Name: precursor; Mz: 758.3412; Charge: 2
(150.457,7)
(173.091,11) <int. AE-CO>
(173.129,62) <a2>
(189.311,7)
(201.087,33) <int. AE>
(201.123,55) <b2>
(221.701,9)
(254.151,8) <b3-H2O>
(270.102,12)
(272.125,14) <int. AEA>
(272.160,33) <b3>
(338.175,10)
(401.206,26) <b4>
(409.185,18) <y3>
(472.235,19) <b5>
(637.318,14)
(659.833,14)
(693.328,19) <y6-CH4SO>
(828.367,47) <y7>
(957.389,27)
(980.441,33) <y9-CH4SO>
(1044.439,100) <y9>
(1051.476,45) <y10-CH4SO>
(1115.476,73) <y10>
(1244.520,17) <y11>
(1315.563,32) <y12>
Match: SLAEASEASNFSM(ox)R
Estimated confidence: very likely, 90%
Monoisotopic mass: 1514.6671 Da; Precursor error: +0.5 ppm; Explained intensity: 87%; Backbone bonds with an ion: 6 of 13; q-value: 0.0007; Protein: Probable alpha,alpha-trehalose-phosphate synthase [UDP-forming] 7 (TPS7, Q9LMI0); Protein's organism: Arabidopsis thaliana; Precursor neutral mass: 1514.668 Da

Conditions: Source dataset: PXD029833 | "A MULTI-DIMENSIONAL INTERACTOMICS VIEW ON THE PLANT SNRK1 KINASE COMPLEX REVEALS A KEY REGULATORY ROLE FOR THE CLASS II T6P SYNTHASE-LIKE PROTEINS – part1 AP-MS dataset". Source species: Arabidopsis thaliana. The protein sample was treated with trypsin for digestion.